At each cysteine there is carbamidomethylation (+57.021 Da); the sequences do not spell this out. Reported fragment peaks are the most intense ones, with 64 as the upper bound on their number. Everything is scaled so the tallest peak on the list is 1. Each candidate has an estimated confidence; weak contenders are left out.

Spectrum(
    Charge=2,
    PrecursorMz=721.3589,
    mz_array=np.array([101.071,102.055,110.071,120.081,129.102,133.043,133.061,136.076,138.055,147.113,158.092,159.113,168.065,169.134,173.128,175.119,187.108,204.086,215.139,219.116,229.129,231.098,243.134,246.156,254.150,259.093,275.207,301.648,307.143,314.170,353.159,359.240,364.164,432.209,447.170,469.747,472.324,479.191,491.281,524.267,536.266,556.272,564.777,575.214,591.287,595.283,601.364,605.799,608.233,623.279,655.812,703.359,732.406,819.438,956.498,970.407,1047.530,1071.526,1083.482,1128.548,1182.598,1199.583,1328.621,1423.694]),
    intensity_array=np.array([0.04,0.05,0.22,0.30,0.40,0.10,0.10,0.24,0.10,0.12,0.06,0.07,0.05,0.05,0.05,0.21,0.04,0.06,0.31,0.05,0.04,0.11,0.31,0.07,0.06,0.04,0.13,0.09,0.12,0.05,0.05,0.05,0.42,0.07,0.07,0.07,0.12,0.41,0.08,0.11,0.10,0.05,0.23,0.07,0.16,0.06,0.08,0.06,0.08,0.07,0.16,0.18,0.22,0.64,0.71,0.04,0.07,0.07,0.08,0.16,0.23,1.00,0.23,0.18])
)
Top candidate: LEAGDHSMELLAR - very strong
Formula: C60H100N18O21S | Error: +0.1 ppm | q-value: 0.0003 | Source protein: SPARC (sparc.S, Q7ZXF8) | Precursor neutral mass: 1440.703 Da
Marked peaks: {"y1": 175.119, "y2": 246.156, "y3": 359.240, "y4": 472.324, "y5": 601.364, "y6": 732.406, "y7": 819.438, "y8": 956.498, "y9": 1071.526, "y9²⁺": 536.266, "y10": 1128.548, "y10²⁺": 564.777, "y11": 1199.583, "y12": 1328.621, "b2": 243.134, "b3": 314.170, "b6": 623.279, "b10": 1083.482, "y1-NH3": 158.092, "y2-NH3": 229.129, "y8-H2O²⁺": 469.747, "y11-H2O²⁺": 591.287, "y12-H2O²⁺": 655.812, "a2": 215.139, "a6": 595.283, "Imm-E": 102.055, "Imm-H": 110.071}

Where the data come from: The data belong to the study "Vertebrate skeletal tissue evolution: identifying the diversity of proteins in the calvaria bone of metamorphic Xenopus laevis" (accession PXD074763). The sample was taken from Xenopus laevis. The sample: material: calvaria bone (frontoparietal); time: stage NF60 (metamorphic tadpole). Peptides were generated by digestion with trypsin. The instrument in this experiment was Q Exactive HF-X. Multiply charged fragments may be listed at their singly charged m/z, since the data were charge-deconvoluted.